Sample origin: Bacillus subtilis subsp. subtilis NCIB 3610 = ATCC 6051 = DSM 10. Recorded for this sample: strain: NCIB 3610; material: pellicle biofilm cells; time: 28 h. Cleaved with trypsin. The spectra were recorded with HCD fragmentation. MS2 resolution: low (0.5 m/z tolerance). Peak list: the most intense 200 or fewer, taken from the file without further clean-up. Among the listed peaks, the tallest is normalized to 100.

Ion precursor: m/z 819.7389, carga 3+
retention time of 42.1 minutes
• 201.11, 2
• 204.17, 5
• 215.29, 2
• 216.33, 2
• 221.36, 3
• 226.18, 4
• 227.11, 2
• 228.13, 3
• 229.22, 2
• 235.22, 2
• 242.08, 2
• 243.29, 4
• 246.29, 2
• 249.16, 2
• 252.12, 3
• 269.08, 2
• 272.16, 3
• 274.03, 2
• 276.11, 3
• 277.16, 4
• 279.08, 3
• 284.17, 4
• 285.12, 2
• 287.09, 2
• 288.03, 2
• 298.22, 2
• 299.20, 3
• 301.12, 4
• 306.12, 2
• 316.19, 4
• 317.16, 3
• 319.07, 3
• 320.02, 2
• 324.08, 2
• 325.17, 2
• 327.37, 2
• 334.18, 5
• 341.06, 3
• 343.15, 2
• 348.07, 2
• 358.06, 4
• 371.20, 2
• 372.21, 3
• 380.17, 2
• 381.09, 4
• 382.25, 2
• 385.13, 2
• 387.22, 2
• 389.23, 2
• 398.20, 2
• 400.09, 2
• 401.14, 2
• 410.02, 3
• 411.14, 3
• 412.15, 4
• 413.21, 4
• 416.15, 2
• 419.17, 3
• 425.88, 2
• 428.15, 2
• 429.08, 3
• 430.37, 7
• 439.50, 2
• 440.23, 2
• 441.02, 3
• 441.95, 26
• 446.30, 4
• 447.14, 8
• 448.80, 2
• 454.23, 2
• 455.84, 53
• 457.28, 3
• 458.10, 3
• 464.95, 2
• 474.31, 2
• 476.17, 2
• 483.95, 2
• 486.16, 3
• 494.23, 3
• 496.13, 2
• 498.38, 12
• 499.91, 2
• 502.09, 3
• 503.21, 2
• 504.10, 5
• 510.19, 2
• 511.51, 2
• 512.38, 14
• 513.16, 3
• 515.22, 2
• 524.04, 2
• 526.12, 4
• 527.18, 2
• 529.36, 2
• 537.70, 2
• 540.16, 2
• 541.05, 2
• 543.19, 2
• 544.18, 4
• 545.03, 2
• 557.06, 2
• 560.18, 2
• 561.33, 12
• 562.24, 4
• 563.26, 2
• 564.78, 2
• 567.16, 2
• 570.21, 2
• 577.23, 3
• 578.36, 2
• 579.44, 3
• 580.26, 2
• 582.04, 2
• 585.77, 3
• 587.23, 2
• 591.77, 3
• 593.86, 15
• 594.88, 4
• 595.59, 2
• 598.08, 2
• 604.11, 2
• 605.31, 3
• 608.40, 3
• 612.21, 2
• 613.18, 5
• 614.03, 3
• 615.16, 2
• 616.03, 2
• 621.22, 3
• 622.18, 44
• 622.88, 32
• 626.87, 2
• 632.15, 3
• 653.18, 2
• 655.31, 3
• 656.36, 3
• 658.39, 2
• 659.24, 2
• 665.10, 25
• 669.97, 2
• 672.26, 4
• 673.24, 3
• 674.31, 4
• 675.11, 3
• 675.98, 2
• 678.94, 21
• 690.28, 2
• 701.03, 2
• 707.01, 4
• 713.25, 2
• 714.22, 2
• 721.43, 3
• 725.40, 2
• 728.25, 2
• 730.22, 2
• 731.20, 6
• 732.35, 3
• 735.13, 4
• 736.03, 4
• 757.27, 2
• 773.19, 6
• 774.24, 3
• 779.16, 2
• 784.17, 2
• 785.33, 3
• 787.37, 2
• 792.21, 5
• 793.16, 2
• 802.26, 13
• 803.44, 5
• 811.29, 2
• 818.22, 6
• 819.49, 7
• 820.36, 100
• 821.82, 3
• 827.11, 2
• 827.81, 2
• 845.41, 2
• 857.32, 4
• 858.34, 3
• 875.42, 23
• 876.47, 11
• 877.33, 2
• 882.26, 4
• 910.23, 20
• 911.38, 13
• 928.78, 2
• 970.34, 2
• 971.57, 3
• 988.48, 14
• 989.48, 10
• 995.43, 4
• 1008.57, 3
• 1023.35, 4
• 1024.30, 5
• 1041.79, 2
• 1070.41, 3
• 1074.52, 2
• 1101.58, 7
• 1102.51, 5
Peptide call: DAEADRDHIYGIIIGSGINQDGK - 0.99
Molecular formula: C104H165N31O38; Calculated mass: 2456.1932 Da; Explained intensity: 33%; Bonds covered: 15 of 22; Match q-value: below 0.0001; Protein match: Polyketide synthase PksL (pksL, Q05470); Protein positions: 3117-3139; Precursor neutral mass: 2456.195 Da
Ions assigned: y2 at 204.17, y3 at 319.07, y4 at 447.14, b8^2 at 455.84, b5 at 502.09, b9^2 at 512.38, y5 at 561.33, y5 iso1 at 562.24, b10^2 at 593.86, b11-H2O^2 at 613.18, b11^2 at 622.18, y6 at 674.31, b12^2 at 678.94, y7 at 731.20, y7 iso1 at 732.35, b7 at 773.19, b7 iso1 at 774.24, b14^2 at 792.21, y9 at 875.42, y9 iso1 at 876.47, b8 at 910.23, b8 iso1 at 911.38, y10 at 988.48, y10 iso1 at 989.48, b9 at 1023.35, y11 at 1101.58, y11 iso1 at 1102.51